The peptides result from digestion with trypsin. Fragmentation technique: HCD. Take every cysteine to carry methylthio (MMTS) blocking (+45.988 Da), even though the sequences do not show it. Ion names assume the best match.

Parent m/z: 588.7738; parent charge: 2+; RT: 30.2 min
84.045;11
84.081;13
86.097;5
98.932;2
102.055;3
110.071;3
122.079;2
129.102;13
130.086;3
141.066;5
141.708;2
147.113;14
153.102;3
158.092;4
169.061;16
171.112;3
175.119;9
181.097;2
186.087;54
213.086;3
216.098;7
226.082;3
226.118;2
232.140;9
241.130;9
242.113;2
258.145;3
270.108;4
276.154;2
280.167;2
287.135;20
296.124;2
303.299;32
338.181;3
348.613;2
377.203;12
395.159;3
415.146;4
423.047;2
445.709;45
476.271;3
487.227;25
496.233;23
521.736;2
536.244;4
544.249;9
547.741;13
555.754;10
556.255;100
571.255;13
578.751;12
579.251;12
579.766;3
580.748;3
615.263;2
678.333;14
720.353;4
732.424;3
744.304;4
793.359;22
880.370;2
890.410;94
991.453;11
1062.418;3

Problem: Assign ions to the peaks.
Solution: y1+ +K = 147.113, y2+ +E = 276.154, y3+ +T = 377.203, y4+ +V = 476.271, y6+ +SD = 678.333, y7+ +D = 793.359, y8+ +P = 890.410, y8++ = 445.709, y9+ +T = 991.453, y9++ = 496.233, b2+ +AN = 186.087, b3+ +T = 287.135, y1-H2O+ = 129.102, y1-NH3+ = 130.086, y2-H2O+ = 258.145, y9-H2O++ = 487.227, y10-H2O++ = 544.249, b2-NH3+ = 169.061, b3-NH3+ = 270.108, a2+ = 158.092, precursor-H2O++ = 579.766, int PD = 213.086, int NT = 216.098, int PDSD = 415.146, int PDSDVT = 615.263, E-H2O immonium = 84.045, K-NH3 immonium = 84.081, E immonium = 102.055

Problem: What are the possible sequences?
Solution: ANTPDSDVTEK 99%

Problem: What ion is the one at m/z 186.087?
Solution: m/z 186.087 is due to b2+, that is, the first 2 residues (AN), charge 1+.

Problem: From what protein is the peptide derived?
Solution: SWI/SNF-related matrix-associated actin-dependent regulator of chromatin subfamily A containing DEAD/H box 1 (Smarcad1, Q04692), residues 52 to 62.

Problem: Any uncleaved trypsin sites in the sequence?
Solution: The peptide contains none.

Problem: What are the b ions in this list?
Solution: b2 and b3.